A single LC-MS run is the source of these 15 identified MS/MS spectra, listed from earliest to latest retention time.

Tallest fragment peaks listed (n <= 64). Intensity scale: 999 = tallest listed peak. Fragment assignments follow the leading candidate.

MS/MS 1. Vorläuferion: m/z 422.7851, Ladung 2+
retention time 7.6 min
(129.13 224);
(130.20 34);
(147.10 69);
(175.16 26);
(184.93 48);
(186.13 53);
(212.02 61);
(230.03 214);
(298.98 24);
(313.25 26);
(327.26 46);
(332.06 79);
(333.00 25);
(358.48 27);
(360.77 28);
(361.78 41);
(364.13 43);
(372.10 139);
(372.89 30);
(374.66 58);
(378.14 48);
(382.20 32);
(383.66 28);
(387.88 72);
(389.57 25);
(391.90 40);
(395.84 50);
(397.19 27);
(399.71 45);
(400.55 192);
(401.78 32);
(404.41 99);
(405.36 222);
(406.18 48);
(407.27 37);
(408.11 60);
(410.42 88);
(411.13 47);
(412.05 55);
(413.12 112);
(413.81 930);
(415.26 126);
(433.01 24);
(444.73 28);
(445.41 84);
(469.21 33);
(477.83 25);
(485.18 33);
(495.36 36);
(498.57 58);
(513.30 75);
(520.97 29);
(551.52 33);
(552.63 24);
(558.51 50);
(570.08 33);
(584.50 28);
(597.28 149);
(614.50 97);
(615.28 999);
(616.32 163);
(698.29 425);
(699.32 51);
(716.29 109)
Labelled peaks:
y1-H2O+ 129.13
y1+ 147.10
b2-H2O+ 212.02
b2+ 230.03
y3+ 332.06
y7++ or a4+ 372.10
b4-H2O+ 382.20
prec-H2O++ 413.81
y4+ 445.41
b5+ 513.30
y6+ 615.28
y6+ 13C 616.32
b7+ 698.29
b7+ 13C 699.32
Leading candidate: TKGILGKK
Confidence: 99%
Formula: C38H73N11O10 | Calculated monoisotopic mass: 843.5542 Da | Precursor mass error: +1.7 ppm | Source protein: Large ribosomal subunit protein uL3 (rplC, A0A2T5IPA3) | Order taken from the database: T1-K2, G3-I4, G6-K7

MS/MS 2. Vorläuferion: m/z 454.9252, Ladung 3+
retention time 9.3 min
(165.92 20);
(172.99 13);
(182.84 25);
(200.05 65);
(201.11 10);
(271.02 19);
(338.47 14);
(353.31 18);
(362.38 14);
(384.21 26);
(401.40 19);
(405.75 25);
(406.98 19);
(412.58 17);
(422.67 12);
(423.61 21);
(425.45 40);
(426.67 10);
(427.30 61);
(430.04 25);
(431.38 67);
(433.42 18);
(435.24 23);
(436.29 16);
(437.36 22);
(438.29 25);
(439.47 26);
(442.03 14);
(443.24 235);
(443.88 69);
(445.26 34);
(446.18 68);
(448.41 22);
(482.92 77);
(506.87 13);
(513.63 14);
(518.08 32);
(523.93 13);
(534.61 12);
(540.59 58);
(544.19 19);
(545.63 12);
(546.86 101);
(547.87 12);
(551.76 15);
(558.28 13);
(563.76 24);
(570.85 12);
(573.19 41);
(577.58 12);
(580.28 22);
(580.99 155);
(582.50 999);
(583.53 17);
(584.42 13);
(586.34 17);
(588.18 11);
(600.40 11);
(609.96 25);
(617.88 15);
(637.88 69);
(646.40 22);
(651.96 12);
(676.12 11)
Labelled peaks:
b2+ 200.05
y8++ 482.92
y9++ 546.86
y10++ 582.50
y11++ 646.40
Leading candidate: AQAQYIATGRRK
Confidence: 98%
Formula: C58H99N21O17 | Calculated monoisotopic mass: 1361.7528 Da | Precursor mass error: +0.7 ppm | Source protein: Small ribosomal subunit protein uS9 (rpsI, A0A2T5IHG6) | Order taken from the database: Y5-K12

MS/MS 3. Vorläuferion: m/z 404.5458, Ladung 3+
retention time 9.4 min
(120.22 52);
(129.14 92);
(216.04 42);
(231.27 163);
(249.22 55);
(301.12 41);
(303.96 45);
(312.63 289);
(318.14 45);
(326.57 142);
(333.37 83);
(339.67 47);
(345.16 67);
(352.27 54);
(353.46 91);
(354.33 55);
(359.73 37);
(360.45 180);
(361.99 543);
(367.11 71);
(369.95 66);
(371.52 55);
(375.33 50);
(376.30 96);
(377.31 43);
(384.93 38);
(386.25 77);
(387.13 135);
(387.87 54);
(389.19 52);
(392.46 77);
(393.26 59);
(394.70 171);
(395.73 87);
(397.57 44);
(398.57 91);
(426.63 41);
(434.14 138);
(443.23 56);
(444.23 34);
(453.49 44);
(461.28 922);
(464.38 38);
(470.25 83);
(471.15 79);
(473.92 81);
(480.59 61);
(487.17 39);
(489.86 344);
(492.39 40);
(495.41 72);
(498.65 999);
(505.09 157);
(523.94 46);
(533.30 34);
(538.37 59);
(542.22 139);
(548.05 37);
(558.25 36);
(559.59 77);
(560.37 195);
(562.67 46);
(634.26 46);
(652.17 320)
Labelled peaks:
immonium F 120.22
y1-H2O+ 129.14
b2+ 216.04
y4++ 231.27
b5++ 326.57
b3+ 345.16
y3+ 360.45
b6++ 376.30
prec-H2O+++ 398.57
y7++ 434.14
y4+ 461.28
y8-H2O++ 489.86
y8++ 498.65
b4+ 505.09
y5+ 560.37
b5+ 652.17
Leading candidate: SKEC[Carbamidomethyl]FVTGRK
Confidence: 99%
Formula: C51H86N16O16S | Calculated monoisotopic mass: 1210.6128 Da | Precursor mass error: +2.2 ppm | Source protein: Large ribosomal subunit protein bL28 (rpmB, A0A2T5IAH3) | Order taken from the database: S1-K2, G8-K10

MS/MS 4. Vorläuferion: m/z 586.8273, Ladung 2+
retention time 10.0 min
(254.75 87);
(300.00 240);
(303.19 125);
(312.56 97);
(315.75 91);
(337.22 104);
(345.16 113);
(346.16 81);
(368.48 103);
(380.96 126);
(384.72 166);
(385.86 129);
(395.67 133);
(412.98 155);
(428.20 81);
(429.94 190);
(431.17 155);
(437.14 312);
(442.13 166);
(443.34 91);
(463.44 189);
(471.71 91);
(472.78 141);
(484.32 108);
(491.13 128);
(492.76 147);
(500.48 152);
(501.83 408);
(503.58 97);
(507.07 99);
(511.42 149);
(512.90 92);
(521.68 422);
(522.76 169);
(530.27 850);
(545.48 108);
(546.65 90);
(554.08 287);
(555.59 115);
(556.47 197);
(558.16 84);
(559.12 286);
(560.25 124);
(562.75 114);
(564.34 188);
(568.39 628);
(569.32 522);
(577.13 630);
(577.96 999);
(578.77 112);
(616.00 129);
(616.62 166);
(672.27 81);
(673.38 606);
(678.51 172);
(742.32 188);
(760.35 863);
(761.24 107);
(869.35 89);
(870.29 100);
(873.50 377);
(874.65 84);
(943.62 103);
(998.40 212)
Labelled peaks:
b3+ 300.00
y2+ 303.19
y6++ 337.22
y8++ 437.14
y9++ 501.83
y10++ 530.27
y4+ 559.12
y4+ 13C 560.25
prec-H2O++ 577.96
y6+ 673.38
b8+ 742.32
y7+ 760.35
y7+ 13C 761.24
b9+ 870.29
y8+ 873.50
y8+ 13C 874.65
b10+ 998.40
Leading candidate: IGELSGGQKQR
Confidence: 99%
Formula: C48H85N17O17 | Calculated monoisotopic mass: 1171.6309 Da | Precursor mass error: +7.8 ppm | Source protein: Zinc transport system ATP-binding protein (C8U37_10355, A0A2T5IPB9) | Order taken from the database: none

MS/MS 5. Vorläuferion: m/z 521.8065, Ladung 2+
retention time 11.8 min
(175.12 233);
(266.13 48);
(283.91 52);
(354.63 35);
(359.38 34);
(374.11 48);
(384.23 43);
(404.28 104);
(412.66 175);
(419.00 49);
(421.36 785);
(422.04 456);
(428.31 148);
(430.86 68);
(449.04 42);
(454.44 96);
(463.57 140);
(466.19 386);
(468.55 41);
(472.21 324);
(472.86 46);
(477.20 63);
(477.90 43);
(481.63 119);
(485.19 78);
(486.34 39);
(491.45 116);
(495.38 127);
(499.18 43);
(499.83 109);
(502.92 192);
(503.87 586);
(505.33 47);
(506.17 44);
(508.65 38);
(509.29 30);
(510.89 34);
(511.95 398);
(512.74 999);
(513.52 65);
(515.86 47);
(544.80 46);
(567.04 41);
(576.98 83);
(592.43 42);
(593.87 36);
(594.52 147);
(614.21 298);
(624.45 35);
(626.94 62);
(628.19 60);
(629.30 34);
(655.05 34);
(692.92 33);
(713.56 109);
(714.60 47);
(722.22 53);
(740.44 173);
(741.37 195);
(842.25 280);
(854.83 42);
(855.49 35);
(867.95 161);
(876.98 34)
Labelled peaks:
y1+ 175.12
y6++ 422.04
y3+ 466.19
y7++ 472.21
prec-H2O++ 512.74
y4+ 594.52
b6+ 740.44
y5+ 741.37
y6+ 842.25
Leading candidate: VTTFKYKR
Confidence: 99%
Formula: C49H79N13O12 | Calculated monoisotopic mass: 1041.5971 Da | Precursor mass error: +1.3 ppm | Source protein: Large ribosomal subunit protein bL21 (rplU, A0A2T5IR67) | Order taken from the database: none

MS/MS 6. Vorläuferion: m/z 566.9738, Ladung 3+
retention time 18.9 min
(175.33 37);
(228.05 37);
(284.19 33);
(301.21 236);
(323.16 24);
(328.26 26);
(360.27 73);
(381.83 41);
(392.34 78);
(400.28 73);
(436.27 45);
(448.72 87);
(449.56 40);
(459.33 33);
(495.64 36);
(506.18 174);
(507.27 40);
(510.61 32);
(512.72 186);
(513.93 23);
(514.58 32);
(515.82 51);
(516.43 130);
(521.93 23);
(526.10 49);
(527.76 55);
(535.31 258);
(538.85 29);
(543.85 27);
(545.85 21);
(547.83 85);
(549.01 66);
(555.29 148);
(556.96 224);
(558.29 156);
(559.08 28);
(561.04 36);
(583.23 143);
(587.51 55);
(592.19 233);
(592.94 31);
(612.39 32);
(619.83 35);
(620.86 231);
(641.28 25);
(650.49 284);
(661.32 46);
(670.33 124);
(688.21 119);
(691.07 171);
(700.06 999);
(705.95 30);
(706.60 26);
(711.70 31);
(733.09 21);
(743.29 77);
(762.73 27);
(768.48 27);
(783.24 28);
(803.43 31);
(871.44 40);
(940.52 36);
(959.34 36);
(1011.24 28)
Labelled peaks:
y1+ 175.33
b2+ 301.21
b5++ 328.26
y3+ 360.27
b3+ 400.28
b8++ 448.72
y4+ 459.33
b9++ 506.18
y15+++ 512.72
y5+ 516.43
b10-H2O++ 547.83
b10++ 556.96
y6+ 587.51
b12++ 620.86
y13++ 650.49
b13++ or y7-H2O+ 670.33
y14-H2O++ 691.07
y14++ 700.06
b14++ 705.95
y15++ 768.48
y8+ 803.43
Leading candidate: YHVVRGALDTAGVANR
Confidence: 99%
Formula: C73H119N25O22 | Calculated monoisotopic mass: 1697.8962 Da | Precursor mass error: +2.0 ppm | Source protein: Small ribosomal subunit protein uS12 (rpsL, A0A2T5IPA5) | Order taken from the database: V4-R5, G6-L8

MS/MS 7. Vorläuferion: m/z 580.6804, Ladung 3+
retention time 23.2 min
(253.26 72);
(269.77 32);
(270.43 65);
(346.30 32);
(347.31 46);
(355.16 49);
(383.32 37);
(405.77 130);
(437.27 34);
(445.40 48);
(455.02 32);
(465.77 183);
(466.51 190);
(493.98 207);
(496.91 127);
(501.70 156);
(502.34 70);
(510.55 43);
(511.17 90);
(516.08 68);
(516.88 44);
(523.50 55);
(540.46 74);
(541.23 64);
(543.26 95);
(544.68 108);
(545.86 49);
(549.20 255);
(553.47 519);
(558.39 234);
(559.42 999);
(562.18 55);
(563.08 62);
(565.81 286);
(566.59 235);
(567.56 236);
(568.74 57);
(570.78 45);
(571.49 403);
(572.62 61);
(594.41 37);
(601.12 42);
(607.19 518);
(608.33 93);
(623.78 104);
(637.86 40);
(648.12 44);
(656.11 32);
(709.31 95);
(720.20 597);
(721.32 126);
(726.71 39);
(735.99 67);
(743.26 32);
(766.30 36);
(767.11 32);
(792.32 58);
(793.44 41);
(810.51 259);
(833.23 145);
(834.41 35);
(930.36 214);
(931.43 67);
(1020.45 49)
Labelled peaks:
b7++ 405.77
y8++ 465.77
y4+ 493.98
b9-H2O++ 501.70
b9++ 511.17
b10-H2O++ 558.39
b10++ 567.56
b5+ 594.41
y5+ 607.19
y5+ 13C 608.33
b11++ 623.78
y11++ 637.86
b6+ 709.31
y6+ 720.20
y6+ 13C 721.32
y13++ 735.99
b7+ 810.51
y7+ 833.23
y7+ 13C 834.41
y8+ 930.36
y8+ 13C 931.43
b9+ 1020.45
Leading candidate: LRPVKDTPIIIM[Oxidation]TAR
Confidence: 99%
Formula: C77H138N22O21S | Calculated monoisotopic mass: 1739.0128 Da | Precursor mass error: +3.8 ppm | Source protein: DNA-binding response OmpR family regulator (C8U37_10722, A0A2T5ILF3) | Order taken from the database: L1-R2, P3-V4, M12-R15

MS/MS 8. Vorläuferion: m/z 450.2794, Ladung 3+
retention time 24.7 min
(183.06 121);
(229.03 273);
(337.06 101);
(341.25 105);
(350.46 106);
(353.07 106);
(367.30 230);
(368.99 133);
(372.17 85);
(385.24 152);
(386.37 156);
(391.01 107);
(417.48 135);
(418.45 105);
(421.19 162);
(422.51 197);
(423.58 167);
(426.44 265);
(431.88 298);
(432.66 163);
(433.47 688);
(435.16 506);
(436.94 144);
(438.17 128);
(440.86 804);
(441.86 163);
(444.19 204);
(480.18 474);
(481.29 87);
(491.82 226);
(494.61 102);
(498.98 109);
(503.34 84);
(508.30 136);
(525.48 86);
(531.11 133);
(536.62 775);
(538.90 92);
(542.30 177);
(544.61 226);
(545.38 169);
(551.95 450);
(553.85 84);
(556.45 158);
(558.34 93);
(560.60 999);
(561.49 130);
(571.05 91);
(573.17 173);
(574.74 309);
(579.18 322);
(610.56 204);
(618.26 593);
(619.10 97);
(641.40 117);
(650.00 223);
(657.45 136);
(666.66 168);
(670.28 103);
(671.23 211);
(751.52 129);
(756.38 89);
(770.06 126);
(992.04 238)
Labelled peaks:
b2+ 229.03
b6++ 350.46
y3+ or y7-H2O++ 367.30
b8++ 435.16
y4+ 480.18
y4+ 13C 481.29
b9++ 491.82
y10-H2O++ 551.95
y10++ 560.60
b10++ 573.17
y5+ 579.18
y11++ 618.26
y7+ 751.52
Leading candidate: LDKKLTAVIYGK
Confidence: 99%
Formula: C63H109N15O17 | Calculated monoisotopic mass: 1347.8126 Da | Precursor mass error: +2.8 ppm | Source protein: Large ribosomal subunit protein bL25 (rplY, A0A2T5IE17) | Order taken from the database: K3-L5, G11-K12

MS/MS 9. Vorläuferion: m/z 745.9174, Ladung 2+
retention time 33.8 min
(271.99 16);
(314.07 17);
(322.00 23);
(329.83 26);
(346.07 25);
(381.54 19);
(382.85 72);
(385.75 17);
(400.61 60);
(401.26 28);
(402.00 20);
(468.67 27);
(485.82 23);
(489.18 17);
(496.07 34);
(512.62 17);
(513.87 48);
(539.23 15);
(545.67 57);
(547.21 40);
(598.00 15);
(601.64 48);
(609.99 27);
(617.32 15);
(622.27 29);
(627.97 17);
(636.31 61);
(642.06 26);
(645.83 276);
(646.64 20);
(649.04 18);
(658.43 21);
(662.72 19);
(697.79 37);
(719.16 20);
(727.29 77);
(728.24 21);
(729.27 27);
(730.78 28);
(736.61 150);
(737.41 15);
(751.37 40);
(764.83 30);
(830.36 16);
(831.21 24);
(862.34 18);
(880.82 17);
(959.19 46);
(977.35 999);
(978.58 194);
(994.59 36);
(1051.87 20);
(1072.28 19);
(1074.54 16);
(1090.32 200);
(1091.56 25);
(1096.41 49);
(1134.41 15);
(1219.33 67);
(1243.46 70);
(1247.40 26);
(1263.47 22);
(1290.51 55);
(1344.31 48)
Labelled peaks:
b5-H2O+ 496.07
y9++ 545.67
y5+ 636.31
y11++ 645.83
prec-H2O++ 736.61
y6+ 751.37
y8+ 977.35
y9+ 1090.32
b10+ 1096.41
b11+ 1243.46
y11+ 1290.51
Leading candidate: SLAELPEDKLFTK
Confidence: 99%
Formula: C68H111N15O22 | Calculated monoisotopic mass: 1489.8028 Da | Precursor mass error: +11.7 ppm | Source protein: Sugar-phosphatase (C8U37_11727, A0A2T5IF16) | Order taken from the database: S1-L2, A3-E4, P6-E7, K9-L10, T12-K13

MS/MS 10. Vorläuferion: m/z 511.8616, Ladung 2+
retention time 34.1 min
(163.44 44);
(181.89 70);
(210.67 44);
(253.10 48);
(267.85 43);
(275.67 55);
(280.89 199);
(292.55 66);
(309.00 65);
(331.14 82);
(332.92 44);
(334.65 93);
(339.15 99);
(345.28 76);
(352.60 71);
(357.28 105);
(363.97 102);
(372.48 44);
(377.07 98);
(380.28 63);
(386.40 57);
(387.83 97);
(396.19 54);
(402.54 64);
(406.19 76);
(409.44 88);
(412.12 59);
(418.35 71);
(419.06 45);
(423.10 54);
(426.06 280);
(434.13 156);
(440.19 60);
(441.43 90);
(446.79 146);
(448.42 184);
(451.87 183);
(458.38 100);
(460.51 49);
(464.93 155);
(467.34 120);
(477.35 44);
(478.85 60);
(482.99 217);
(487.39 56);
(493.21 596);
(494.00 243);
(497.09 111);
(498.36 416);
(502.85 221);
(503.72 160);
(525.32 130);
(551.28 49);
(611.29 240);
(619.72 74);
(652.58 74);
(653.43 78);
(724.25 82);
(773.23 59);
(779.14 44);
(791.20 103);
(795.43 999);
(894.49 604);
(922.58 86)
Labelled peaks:
b4+ 412.12
y4+ 498.36
prec-H2O++ 502.85
b5+ 525.32
y5+ 611.29
y7+ 795.43
y8+ 894.49
Leading candidate: KVAIIPILR
Confidence: 99%
Formula: C49H91N13O10 | Calculated monoisotopic mass: 1021.7012 Da | Precursor mass error: +7.3 ppm | Source protein: Uracil phosphoribosyltransferase (upp, A0A2T5IN55) | Order taken from the database: A3-I4, P6-R9

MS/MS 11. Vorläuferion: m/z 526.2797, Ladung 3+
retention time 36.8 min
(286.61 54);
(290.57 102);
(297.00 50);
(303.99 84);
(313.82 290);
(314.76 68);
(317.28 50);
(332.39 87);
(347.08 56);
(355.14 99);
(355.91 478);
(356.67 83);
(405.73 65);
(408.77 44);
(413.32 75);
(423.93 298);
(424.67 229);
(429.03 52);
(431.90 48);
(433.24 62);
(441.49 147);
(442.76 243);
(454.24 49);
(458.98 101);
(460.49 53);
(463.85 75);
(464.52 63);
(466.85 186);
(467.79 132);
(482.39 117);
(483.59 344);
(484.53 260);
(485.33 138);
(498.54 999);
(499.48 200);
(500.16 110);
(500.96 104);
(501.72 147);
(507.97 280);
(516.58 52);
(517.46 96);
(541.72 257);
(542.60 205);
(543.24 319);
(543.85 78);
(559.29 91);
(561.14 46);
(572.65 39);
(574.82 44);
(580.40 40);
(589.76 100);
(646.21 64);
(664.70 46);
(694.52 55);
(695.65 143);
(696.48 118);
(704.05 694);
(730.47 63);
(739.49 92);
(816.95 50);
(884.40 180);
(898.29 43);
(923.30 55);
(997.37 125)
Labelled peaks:
y2+ 303.99
y8+++ 355.91
y3+ 433.24
b8++ 442.76
y7-H2O++ 466.85
y4+ 580.40
y9++ 589.76
y11++ 704.05
y12++ 739.49
b8+ 884.40
b9+ 997.37
Leading candidate: VADLLDKEIFEER
Confidence: 98%
Formula: C70H113N17O24 | Calculated monoisotopic mass: 1575.8144 Da | Precursor mass error: +1.8 ppm | Source protein: Adenylosuccinate synthetase (purA, A0A2T5IIK4) | Order taken from the database: D3-L4, D6-E8, E12-R13

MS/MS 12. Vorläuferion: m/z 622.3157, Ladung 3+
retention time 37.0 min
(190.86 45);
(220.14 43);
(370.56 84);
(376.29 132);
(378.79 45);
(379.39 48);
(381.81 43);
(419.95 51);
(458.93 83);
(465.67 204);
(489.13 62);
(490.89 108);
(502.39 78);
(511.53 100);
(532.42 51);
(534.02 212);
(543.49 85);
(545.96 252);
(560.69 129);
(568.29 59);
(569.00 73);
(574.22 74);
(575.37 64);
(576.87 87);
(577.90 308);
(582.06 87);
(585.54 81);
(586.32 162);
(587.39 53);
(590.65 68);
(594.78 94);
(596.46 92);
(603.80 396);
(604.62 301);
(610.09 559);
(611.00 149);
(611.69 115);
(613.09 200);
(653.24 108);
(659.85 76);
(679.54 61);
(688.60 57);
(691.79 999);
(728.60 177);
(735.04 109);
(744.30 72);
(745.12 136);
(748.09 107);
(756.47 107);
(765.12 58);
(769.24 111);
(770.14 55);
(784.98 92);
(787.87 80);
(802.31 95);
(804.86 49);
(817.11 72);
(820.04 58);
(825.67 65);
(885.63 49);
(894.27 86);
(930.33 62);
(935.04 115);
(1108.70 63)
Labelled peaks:
y3+ 376.29
y7++ 378.79
y9++ 465.67
b11-H2O++ 594.78
b11++ 603.80
y12++ or b12++ 653.24
y7+ 756.47
b15++ 802.31
y15-H2O++ 817.11
Leading candidate: TIEESDLFSSPVAINSR
Confidence: 90%
Formula: C80H129N21O30 | Calculated monoisotopic mass: 1863.9214 Da | Precursor mass error: +2.1 ppm | Source protein: Phosphoserine aminotransferase (serC, A0A2T5IN74) | Order taken from the database: T1-F8, V12-I14, S16-R17

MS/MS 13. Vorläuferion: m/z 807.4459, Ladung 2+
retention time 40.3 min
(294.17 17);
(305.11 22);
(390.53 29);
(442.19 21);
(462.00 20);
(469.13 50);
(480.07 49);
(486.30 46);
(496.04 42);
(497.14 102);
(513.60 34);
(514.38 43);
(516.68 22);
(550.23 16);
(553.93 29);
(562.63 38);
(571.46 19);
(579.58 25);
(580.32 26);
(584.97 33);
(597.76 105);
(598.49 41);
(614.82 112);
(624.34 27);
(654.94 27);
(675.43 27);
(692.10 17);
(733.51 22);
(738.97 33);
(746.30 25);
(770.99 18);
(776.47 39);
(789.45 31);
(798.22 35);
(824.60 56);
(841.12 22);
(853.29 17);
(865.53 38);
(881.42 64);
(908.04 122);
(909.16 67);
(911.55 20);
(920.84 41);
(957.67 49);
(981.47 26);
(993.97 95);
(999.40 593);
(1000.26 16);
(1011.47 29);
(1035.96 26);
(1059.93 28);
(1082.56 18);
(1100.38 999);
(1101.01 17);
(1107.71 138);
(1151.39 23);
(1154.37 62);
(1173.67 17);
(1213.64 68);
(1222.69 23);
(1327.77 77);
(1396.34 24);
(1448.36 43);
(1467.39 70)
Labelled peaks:
y4-H2O+ 442.19
b5-H2O+ 496.04
b5-NH3+ 497.14
b6+ 614.82
prec-H2O++ 798.22
b8+ 841.12
y9-H2O+ 981.47
y9+ 999.40
y9+ 13C 1000.26
y10+ 1100.38
b11+ 1154.37
y11+ 1213.64
Leading candidate: TGQNITPETLVELAK
Confidence: 99%
Formula: C70H120N18O25 | Calculated monoisotopic mass: 1612.8672 Da | Precursor mass error: +6.2 ppm | Source protein: 4-hydroxy-tetrahydrodipicolinate synthase (dapA, A0A2T5IHH5) | Order taken from the database: T1-N4, P7-E8, T9-V11, E12-K15

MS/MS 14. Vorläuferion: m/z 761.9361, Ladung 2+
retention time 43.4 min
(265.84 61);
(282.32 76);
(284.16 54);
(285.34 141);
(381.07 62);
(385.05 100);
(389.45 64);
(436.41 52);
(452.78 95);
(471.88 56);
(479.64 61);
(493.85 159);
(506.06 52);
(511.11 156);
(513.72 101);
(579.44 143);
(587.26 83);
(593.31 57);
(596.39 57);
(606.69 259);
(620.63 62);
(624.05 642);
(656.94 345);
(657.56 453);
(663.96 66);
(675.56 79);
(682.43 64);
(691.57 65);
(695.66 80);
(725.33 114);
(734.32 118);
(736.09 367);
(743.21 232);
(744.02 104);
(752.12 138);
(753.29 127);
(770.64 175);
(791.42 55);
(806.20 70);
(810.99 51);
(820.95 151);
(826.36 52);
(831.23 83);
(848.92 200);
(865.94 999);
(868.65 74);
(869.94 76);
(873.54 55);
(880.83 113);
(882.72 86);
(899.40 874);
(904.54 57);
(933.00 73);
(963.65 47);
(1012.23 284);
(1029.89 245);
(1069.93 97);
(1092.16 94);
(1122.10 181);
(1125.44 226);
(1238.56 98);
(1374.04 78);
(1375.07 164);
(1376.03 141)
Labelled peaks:
b4-NH3+ 381.07
b5+ 511.11
a6+ 596.39
b6+ 624.05
y5+ 657.56
a7+ 725.33
y7+ 899.40
b9+ 963.65
y8+ 1012.23
y9+ 1125.44
y10+ 1238.56
Leading candidate: NGLLLIELPQEQR
Confidence: 99%
Formula: C67H115N19O21 | Calculated monoisotopic mass: 1521.8515 Da | Precursor mass error: +4.0 ppm | Source protein: 3-isopropylmalate dehydratase small subunit (leuD, A0A2T5IAV1) | Order taken from the database: N1-L3, E7-L8, Q10-R13

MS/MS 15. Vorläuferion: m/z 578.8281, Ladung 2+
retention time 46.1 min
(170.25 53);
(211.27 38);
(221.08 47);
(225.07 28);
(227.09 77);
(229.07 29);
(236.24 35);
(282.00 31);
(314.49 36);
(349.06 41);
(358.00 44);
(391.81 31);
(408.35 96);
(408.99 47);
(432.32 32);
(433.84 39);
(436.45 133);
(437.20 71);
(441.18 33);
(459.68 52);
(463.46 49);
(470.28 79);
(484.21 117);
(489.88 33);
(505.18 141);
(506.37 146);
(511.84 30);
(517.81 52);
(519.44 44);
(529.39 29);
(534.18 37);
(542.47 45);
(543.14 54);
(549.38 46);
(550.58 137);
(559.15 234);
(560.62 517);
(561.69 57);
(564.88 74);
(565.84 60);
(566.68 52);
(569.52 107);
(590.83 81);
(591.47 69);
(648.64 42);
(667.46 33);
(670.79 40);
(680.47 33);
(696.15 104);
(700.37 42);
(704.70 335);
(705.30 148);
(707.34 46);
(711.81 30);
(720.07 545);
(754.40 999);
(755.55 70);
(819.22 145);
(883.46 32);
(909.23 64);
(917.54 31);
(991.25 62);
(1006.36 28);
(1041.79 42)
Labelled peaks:
b2+ 225.07
y3+ 349.06
a4+ 408.99
prec-H2O++ 569.52
y5+ 590.83
y6+ 720.07
y7+ 819.22
b8+ 909.23
Leading candidate: [Gln->pyro-Glu]-QLLVEELTTK
Confidence: 90%
Formula: C52H89N11O18 | Calculated monoisotopic mass: 1155.6387 Da | Precursor mass error: +2.5 ppm | Source protein: Large ribosomal subunit protein uL10 (rplJ, A0A2T5IJD6) | Order taken from the database: Q1-L2, E6-L7, T9-K10

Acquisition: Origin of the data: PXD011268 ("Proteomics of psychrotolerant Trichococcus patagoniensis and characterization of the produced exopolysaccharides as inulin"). Source organism: Trichococcus patagoniensis. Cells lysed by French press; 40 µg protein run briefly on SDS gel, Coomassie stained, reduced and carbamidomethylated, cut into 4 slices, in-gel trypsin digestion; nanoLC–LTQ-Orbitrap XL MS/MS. Sample details: strain: DSM 18806T; material: cells; treatment: growth at 0 °C; extract: French press lysate, in-gel tryptic digest; fraction: gel slice d. Peptides were produced with trypsin as the protease. These are CID spectra. Fragment masses are of low resolution, good to about 0.5 m/z.